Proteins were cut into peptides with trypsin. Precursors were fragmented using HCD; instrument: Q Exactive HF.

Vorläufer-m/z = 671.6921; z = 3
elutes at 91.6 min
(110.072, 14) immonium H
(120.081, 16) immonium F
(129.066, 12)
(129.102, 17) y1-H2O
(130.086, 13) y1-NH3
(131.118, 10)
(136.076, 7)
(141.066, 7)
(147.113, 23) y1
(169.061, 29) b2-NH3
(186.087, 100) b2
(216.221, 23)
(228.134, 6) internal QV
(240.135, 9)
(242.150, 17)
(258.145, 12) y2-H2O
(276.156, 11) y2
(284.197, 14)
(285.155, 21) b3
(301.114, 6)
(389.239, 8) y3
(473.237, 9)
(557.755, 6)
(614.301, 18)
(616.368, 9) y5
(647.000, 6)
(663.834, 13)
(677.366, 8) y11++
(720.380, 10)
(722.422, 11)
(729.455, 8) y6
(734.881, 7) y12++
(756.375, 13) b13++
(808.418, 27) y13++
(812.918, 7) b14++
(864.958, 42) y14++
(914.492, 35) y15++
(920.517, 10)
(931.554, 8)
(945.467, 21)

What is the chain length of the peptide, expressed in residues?
A total of 17 residues.

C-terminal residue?
That is lysine (K).

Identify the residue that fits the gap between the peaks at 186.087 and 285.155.
Between the peaks lies a gap of 99.068, matching valine (V), for which the residue mass is 99.068.

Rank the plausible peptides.
  GQVLFDRVCEHLNLLEK 99%

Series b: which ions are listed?
b2, b3, b13 and b14.

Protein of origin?
Band 4.1-like protein 2 (Epb41l2, O70318), residues 233 to 249.